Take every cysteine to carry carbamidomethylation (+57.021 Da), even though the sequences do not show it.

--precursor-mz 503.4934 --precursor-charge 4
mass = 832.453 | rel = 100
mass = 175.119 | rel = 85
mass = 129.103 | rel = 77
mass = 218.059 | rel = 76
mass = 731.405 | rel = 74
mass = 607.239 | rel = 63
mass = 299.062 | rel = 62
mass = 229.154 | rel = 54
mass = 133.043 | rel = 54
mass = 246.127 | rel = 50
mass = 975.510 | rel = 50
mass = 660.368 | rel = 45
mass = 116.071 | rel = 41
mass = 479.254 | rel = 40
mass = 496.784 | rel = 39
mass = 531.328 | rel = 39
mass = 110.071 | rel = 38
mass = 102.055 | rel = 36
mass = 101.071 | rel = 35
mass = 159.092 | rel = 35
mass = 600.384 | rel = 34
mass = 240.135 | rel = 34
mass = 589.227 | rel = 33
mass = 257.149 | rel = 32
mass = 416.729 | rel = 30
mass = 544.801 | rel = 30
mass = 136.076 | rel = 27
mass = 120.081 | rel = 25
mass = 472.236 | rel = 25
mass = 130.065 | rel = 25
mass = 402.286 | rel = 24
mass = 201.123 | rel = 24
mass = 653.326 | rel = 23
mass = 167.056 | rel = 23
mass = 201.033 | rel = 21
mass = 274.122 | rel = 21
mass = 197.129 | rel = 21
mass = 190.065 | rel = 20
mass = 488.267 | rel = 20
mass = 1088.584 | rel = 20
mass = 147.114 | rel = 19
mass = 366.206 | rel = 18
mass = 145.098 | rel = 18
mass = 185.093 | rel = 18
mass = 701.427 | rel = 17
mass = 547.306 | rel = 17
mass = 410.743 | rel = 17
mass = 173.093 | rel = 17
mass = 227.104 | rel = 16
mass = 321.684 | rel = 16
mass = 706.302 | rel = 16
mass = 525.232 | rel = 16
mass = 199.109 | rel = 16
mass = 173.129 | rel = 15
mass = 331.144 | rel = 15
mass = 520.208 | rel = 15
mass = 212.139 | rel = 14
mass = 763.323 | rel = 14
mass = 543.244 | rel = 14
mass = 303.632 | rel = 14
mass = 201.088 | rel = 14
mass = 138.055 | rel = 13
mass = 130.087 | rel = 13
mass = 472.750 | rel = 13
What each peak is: y1 at 175.119, y3 at 402.286, y4 at 531.328, y5 at 660.368, y6 at 731.405, y6^2+ at 366.206, y7 at 832.453, y7^2+ at 416.729, y8 at 975.510, y9 at 1088.584, y9^2+ at 544.801, y11^2+ at 653.326, b4 at 520.208, b5 at 607.239, b6 at 706.302, b7 at 763.323, y5-18^2+ at 321.684, y8-18^2+ at 479.254, b2-64 at 212.139, b5-64 at 543.244, b5-18 at 589.227, GCL internal at 331.144, imm. E at 102.055, imm. C(cam) at 133.043
Peptide call: KM[Oxidation]EDSVGCLE[Methyl]TAEEVKR (highly likely, 90%)
Modified residues: oxidation on M2 and methylation on E10
Molecular formula: C81H139N23O32S2
Calculated mass: 2009.9398 Da
Mass error: +2.3 ppm
Intensity explained: 44%
Backbone bonds with an ion: 12 of 16
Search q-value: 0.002
From protein: Myosin-9 (MYH9, P35579)
Taxon: Homo sapiens
Precursor neutral mass: 2009.944 Da

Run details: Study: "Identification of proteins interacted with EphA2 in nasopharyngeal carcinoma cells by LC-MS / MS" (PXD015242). Sample organism: Homo sapiens. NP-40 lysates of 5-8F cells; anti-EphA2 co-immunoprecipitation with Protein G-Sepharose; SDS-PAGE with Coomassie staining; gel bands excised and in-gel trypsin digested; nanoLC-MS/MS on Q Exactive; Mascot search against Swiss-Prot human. The sample: strain: 5-8F nasopharyngeal carcinoma cell line; material: cell lysate; health: nasopharyngeal carcinoma; extract: anti-EphA2 co-immunoprecipitate, SDS-PAGE in-gel tryptic digest. Digestion: trypsin. Run on Q Exactive, fragmented with HCD.